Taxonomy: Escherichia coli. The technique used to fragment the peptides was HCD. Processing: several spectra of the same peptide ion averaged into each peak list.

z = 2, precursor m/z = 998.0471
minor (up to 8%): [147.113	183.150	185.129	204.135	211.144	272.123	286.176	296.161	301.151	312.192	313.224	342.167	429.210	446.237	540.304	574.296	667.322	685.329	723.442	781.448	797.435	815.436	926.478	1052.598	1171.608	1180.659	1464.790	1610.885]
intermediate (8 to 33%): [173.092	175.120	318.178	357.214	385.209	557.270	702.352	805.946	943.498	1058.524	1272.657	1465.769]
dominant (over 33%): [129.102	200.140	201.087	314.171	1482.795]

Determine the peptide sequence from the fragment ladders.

Neutral precursor mass: 1994.080 Da, from m/z 998.0471 at charge 2+.

Start at 19.018 (water plus a proton) and follow the y series from the C-terminus:
y1 147.113: +128.095 = K
y2 204.135: +57.022 = G
y3 318.178: +114.043 = N
y4 446.237: +128.059 = Q
y5 574.296: +128.059 = Q
y6 702.352: +128.056 = Q
y7 815.436: +113.084 = L/I
y8 943.498: +128.062 = Q
y9 1058.524: +115.026 = D
y10 1171.608: +113.084 = L/I
y11 1272.657: +101.049 = T
y13 1482.795: +210.138 = possibly L/I + P
y14 1610.885: +128.090 = K
Going from the last y ion to the whole peptide (MH+): 384.20 = a gap, left open

b-ion series, N-terminus onward, starting at 1.007 (a proton):
b2 201.087: +200.080 = possibly A + E, or C + P
b3 314.171: +113.084 = L/I
b4 385.209: +71.038 = A
b ion 723.442: +338.233 = a gap, left open
b ion 1052.598: +329.156 = a gap, left open
b ion 1180.659: +128.061 = Q

Together the steps give <gap 200.080>LAK<gap 210.138>TLDQLQQQNGK, with each open stretch written as its mass. Mass does not tell L from I, so L stands for either.

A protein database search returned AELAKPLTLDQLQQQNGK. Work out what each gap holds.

200.080 Da is AE, whose residues add up to 200.080.
210.138 Da is PL, whose residues add up to 210.137.
Total: 1994.080 Da calculated, 1994.080 Da from the precursor.

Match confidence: high, 99%
Peaks accounted for: 129.102 y1-H2O | 147.113 y1 | 173.092 a2 | 183.150 int PL-CO | 185.129 int LA | 200.140 int AK | 201.087 b2 | 204.135 y2 | 211.144 int PL | 286.176 a3 | 296.161 b3-H2O | 301.151 y3-NH3 | 312.192 int PLT | 313.224 int LAK | 314.171 b3 | 318.178 y3 | 357.214 a4 | 385.209 b4 | 429.210 y4-NH3 | 446.237 y4 | 540.304 int PLTLD | 557.270 y5-NH3 | 574.296 y5 | 685.329 y6-NH3 | 702.352 y6 | 723.442 b7 | 797.435 y14-NH3^2 | 805.946 y14^2 | 815.436 y7 | 926.478 y8-NH3 | 943.498 y8 | 1052.598 b10 | 1058.524 y9 | 1171.608 y10 | 1180.659 b11 | 1272.657 y11 | 1464.790 y13-H2O | 1465.769 y13-NH3 | 1482.795 y13 | 1610.885 y14